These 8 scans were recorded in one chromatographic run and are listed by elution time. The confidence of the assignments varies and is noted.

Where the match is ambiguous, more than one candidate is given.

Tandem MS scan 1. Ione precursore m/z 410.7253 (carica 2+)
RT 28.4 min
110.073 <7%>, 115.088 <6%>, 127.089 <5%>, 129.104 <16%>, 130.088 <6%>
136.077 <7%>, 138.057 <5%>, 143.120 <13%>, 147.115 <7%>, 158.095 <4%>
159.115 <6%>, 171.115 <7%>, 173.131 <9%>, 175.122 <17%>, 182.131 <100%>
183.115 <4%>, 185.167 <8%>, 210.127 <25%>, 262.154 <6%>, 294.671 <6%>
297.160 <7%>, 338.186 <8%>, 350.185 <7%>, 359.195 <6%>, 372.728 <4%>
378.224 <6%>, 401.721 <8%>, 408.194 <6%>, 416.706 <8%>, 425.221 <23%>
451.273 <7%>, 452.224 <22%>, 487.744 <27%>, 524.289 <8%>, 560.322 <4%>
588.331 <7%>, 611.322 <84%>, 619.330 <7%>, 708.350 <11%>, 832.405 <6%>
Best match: no peptide assigned
Precursor neutral mass: 819.436 Da

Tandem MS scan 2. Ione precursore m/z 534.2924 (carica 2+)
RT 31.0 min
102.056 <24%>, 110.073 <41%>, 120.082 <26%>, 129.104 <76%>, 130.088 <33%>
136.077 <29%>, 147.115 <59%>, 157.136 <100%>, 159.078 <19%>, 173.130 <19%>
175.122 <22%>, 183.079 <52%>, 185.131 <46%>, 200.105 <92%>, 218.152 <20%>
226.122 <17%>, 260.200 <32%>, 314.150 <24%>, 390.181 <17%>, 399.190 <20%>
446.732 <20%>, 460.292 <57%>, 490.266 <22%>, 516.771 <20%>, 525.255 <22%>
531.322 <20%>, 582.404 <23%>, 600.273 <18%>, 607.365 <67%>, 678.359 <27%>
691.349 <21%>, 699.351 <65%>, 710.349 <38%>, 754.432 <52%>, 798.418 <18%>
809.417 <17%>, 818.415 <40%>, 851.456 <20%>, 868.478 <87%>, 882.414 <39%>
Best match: AQNFFGK[+57.0215]AK
Posterior probability: 75%
Precursor neutral mass: 1066.570 Da
Fragment matches: 200.105 b2, 868.478 y7, 129.104 y1-H2O, 607.365 y5, 147.115 y1, 460.292 y4, 754.432 y6, 183.079 b2-NH3, 130.088 y1-NH3, 120.082 immonium F, 314.150 b3, 218.152 y2, 851.456 y7-NH3, 390.181 internal QNF

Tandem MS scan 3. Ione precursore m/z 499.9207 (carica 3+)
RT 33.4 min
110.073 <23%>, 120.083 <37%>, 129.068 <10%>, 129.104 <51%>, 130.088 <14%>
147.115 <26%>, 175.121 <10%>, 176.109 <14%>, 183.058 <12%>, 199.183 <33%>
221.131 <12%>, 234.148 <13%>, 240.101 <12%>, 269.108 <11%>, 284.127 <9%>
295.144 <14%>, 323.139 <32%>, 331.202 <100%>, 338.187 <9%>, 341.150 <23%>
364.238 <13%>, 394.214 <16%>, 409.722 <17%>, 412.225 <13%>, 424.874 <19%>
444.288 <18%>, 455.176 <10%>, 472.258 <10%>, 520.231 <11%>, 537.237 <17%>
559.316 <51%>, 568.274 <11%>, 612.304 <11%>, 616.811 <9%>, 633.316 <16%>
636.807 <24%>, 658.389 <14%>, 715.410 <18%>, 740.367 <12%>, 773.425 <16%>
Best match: [+57.0215]-FTQADGAVDKFNK
Posterior probability: 20%
Not ruled out: QQLGGLFTDDFEK, 10%
Precursor neutral mass: 1496.740 Da
Fragment matches (best match): 120.083 immonium F, 147.115 y1, 130.088 y1-NH3

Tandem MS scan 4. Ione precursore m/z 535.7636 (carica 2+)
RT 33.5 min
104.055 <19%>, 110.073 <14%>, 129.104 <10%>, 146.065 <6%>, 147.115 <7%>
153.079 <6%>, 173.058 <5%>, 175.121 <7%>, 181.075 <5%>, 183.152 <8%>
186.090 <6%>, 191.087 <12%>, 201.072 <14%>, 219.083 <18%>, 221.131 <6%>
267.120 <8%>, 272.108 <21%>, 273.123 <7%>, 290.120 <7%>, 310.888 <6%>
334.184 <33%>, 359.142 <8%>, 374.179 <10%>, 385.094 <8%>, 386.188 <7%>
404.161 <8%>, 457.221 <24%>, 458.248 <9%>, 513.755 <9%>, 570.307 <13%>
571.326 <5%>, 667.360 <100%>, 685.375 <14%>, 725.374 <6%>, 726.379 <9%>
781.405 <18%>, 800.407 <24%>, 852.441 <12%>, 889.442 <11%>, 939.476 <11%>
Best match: MSANPIAN[-17.0265]GGR
Posterior probability: 70%
Precursor neutral mass: 1069.513 Da
Fragment matches: 667.360 y7, 334.184 y7^2, 457.221 y5, 272.108 b3-H2O, 104.055 immonium M, 219.083 b2, 781.405 y8, 201.072 b2-H2O, 570.307 y6, 852.441 y9, 191.087 a2, 939.476 y10, 404.161 b4, 290.120 b3, 273.123 internal SAN, 175.121 y1, 186.090 internal AN

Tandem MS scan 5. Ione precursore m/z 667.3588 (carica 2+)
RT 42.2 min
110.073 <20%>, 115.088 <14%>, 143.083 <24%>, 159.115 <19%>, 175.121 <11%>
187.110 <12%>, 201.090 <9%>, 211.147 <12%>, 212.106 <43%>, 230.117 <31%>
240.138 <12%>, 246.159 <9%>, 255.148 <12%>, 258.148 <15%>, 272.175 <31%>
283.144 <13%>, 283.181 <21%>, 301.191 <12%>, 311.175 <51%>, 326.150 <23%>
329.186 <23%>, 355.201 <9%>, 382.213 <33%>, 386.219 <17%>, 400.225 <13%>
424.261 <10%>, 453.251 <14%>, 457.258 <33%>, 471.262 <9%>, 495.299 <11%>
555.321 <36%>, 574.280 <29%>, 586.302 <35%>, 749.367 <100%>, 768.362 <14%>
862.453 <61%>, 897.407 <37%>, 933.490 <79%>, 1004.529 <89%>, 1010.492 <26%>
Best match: AASVAALYEANPR isolated at M+1
Posterior probability: 99%
Calculated mass: 1331.6834 Da | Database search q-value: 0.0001 | Precursor neutral mass: 1332.703 Da (M+1 peak)
Fragment matches: 749.367 y6, 1004.529 y9, 933.490 y8, 862.453 y7, 311.175 b4-H2O, 212.106 b3-H2O, 586.302 y5, 382.213 b5-H2O, 457.258 y4, 272.175 y2, 230.117 b3, 143.083 b2, 329.186 b4, 159.115 internal SV-CO, 386.219 y3, 258.148 internal ASV, 453.251 b6-H2O, 115.088 a2, 283.144 internal ANP, 400.225 b5, 187.110 internal SV, 301.191 a4, 240.138 internal ASV-H2O, 255.148 y2-NH3, 175.121 y1, 471.262 b6, 201.090 internal EA

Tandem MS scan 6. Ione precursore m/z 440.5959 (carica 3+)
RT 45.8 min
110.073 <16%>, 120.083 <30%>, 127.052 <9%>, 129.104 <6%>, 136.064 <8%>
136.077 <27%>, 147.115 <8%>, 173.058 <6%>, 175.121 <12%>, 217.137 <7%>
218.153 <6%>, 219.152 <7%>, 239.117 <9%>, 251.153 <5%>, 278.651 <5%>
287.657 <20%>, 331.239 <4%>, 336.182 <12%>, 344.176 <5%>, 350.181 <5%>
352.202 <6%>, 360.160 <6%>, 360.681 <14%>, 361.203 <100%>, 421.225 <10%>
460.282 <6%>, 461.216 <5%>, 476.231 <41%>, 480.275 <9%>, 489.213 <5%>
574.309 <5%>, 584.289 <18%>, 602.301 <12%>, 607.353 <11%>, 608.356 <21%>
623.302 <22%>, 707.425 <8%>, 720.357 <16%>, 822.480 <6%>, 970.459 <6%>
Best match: VFLHYVVNVTK isolated at M+1
Posterior probability: 50%
Precursor neutral mass: 1318.766 Da (M+1 peak)
Fragment matches: 120.083 immonium F, 136.077 immonium Y, 110.073 immonium H, 480.275 y8^2, 147.115 y1, 219.152 a2, 822.480 y7

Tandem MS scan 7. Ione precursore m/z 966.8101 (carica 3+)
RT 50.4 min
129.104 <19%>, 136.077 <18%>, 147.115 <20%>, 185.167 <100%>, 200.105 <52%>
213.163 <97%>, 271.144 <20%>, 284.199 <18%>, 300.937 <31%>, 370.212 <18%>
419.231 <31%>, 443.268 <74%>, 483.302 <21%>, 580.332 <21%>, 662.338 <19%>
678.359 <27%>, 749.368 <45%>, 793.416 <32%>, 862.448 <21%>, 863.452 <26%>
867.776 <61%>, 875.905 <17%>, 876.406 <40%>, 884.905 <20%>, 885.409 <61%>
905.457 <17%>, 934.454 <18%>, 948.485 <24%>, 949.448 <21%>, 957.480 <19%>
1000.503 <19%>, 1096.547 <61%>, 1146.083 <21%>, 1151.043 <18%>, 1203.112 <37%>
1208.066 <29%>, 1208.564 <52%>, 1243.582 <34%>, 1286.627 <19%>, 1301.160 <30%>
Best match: VIAQAGGPDVYYTEFTNASSM[+15.9949]VHPQAK isolated at M+1
Posterior probability: 90%
Calculated mass: 2896.3702 Da | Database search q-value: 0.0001 | Precursor neutral mass: 2897.408 Da (M+1 peak)
Fragment matches: 185.167 a2, 213.163 b2, 443.268 y4, 1208.564 y22^2 13C, 1243.582 y23^2, 1208.066 y22^2, 483.302 b5, 580.332 y5, 271.144 internal AQA, 147.115 y1, 1000.503 y9, 129.104 y1-H2O, 1286.627 y12, 284.199 b3, 1151.043 y20^2, 136.077 immonium Y

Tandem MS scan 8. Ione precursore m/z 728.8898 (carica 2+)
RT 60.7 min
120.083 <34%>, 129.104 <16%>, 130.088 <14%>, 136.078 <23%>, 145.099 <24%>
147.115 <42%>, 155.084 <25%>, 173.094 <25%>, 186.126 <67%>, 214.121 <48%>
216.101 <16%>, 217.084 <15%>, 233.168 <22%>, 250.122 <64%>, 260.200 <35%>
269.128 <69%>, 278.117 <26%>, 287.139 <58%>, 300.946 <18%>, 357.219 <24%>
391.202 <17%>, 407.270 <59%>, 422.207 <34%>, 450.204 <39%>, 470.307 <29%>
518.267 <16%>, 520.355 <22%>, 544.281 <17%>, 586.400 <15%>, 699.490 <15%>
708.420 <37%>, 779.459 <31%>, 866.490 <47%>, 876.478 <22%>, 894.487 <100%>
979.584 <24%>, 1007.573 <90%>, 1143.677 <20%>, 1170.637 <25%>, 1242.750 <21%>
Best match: ATNYLS[+27.9949]AGMIFLK
Posterior probability: 90%
Calculated mass: 1455.7432 Da | Precursor error: +15.0 ppm | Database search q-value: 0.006 | Precursor neutral mass: 1455.765 Da
Fragment matches: 894.487 y8, 1007.573 y9, 269.128 b3-H2O, 250.122 internal NY-CO, 407.270 y3, 287.139 b3, 147.115 y1, 450.204 b4, 708.420 y6, 260.200 y2, 120.083 immonium F, 422.207 a4, 779.459 y7, 278.117 internal NY, 155.084 b2-H2O, 1170.637 y10, 173.094 b2, 145.099 a2, 136.078 immonium Y, 876.478 y8-H2O, 520.355 y4, 391.202 internal NYL, 129.104 y1-H2O, 216.101 internal TN, 130.088 y1-NH3

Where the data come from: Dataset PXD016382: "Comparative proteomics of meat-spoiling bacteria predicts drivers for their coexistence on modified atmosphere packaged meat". The protein sample was treated with trypsin for digestion. Measured on Q Exactive HF-X (HCD).